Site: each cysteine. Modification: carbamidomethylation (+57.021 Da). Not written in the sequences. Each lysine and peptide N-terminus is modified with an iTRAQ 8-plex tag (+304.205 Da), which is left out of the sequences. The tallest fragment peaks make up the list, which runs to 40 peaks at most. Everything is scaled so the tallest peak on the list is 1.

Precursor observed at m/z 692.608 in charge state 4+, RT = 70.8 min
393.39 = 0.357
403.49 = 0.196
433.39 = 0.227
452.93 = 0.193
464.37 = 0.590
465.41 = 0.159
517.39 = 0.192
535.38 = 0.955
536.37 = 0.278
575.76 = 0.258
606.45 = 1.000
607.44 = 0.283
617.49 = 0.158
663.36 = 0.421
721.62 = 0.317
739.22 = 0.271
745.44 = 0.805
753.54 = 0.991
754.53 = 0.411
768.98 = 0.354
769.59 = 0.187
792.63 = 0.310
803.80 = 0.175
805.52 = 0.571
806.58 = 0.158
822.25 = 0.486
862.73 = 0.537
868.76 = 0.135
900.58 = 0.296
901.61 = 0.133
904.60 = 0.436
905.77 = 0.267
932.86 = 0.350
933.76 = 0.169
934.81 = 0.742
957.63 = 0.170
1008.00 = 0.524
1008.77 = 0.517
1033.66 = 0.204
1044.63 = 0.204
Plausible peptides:
* QDQEVEEEKSGFFAAAFAR (prob. 0.99)
Mods: only the fixed ones
Intensity explained: 73%
Bonds covered: 14 of 18
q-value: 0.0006
From protein: Tubulin-specific chaperone C (Tbcc, M0R7S2)
Order not shown by the fragments: D2-E4, F17-R19
Peaks accounted for:
393.39 = 0.357 y3
403.49 = 0.196 b4(2+)
433.39 = 0.227 b1
452.93 = 0.193 b5(2+)
464.37 = 0.590 y4
465.41 = 0.159 y4+i
517.39 = 0.192 y5-H2O or b6(2+)
535.38 = 0.955 y5
536.37 = 0.278 y5+i
575.76 = 0.258 none
606.45 = 1.000 y6
607.44 = 0.283 y6+i
617.49 = 0.158 none
663.36 = 0.421 none
721.62 = 0.317 none
739.22 = 0.271 y11(2+)
745.44 = 0.805 none
753.54 = 0.991 y7
754.53 = 0.411 y7+i
768.98 = 0.354 none
769.59 = 0.187 none
792.63 = 0.310 none
803.80 = 0.175 y12(2+)
805.52 = 0.571 b4
806.58 = 0.158 b4+i
822.25 = 0.486 none
862.73 = 0.537 b9(2+)
868.76 = 0.135 none
900.58 = 0.296 y8
901.61 = 0.133 y8+i
904.60 = 0.436 b5
905.77 = 0.267 b5+i
932.86 = 0.350 y14(2+)
933.76 = 0.169 none
934.81 = 0.742 b11(2+)
957.63 = 0.170 y9
1008.00 = 0.524 b12(2+)
1008.77 = 0.517 none
1033.66 = 0.204 b6
1044.63 = 0.204 y10

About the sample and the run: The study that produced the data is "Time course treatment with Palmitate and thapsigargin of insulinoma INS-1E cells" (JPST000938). The sample was taken from Rattus rattus. Experimental condition: material: INS-1E insulinoma cells; strain: INS-1E. The proteins were cleaved with trypsin. For these measurements the instrument was LTQ Orbitrap Velos and fragmentation was done by CID. Fragment masses are of low resolution, good to about 0.5 m/z.